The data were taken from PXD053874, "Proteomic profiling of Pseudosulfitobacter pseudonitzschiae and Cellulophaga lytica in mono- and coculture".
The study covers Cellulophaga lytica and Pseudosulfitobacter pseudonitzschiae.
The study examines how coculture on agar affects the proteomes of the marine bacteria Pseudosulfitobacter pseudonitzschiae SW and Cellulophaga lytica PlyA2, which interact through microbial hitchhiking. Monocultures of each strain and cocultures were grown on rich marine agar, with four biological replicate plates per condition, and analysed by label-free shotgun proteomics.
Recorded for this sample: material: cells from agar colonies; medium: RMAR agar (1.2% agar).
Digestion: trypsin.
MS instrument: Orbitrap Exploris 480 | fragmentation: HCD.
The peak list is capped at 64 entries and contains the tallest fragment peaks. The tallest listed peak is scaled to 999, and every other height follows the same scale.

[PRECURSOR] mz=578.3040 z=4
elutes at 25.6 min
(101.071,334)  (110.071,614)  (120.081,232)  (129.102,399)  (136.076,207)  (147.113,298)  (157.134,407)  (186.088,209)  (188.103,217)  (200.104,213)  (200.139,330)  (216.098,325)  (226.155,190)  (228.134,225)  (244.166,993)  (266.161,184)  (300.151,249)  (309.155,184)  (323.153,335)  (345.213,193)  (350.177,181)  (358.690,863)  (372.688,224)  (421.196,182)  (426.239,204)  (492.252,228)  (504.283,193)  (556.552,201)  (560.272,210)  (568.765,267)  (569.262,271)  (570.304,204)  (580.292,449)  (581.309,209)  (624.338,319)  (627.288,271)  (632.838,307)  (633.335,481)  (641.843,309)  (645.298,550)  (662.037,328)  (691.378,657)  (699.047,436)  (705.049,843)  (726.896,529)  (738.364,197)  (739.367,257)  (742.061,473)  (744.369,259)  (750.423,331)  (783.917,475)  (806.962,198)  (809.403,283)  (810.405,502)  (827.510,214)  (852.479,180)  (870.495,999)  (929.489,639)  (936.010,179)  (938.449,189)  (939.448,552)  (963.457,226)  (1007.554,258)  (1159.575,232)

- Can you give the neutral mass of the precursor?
  2309.187 Da = 4 × (m/z − 1.00728).

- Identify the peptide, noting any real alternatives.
  HKTYDVNAVQFHPESVLTPK (0.99)

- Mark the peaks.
    101.071 immonium Q
  110.071 immonium H
  120.081 immonium F
  129.102 y1-H2O+
  136.076 immonium Y
  147.113 y1+
  186.088 internal NA
  200.139 internal VQ-CO
  226.155 y2-H2O+
  228.134 internal VQ
  244.166 y2+
  266.161 b2+
  323.153 b5++
  345.213 y3+
  372.688 b6++
  421.196 b7-NH3++
  504.283 y9++
  627.288 b5-H2O+
  632.838 y11-H2O++
  633.335 y11-NH3++
  641.843 y11++
  645.298 b5+
  691.378 y12++
  726.896 y13++
  744.369 b6+
  783.917 y14++
  852.479 y8-H2O+
  870.495 y8+
  1007.554 y9+